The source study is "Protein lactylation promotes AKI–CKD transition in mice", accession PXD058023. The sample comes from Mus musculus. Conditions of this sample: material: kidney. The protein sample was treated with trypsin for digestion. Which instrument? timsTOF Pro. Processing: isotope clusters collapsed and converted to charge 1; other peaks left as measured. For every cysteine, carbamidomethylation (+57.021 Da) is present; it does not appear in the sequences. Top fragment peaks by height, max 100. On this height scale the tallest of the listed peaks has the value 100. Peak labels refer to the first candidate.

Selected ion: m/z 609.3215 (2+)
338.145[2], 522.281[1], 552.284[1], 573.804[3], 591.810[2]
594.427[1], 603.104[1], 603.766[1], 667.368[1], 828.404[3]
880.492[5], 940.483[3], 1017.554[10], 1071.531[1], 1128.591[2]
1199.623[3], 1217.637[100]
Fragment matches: 880.492 (y6); 1017.554 (y7); 573.804 (y8 2+); 338.145 (b3); 552.284 (b4); 940.483 (b7); 1071.531 (b8); 1128.591 (y8-H2O); 1217.637 (parent)
Hits:
#1 AEHK(+86.04)QFLMK, 0.90
PTMs: hydroxyisobutyrylation on K4 | Mass error: +0.8 ppm | Bond coverage: 6 of 8 | Organism: Mus musculus | Measured neutral mass: 1216.628 Da | Order not shown by the fragments: Q5-L7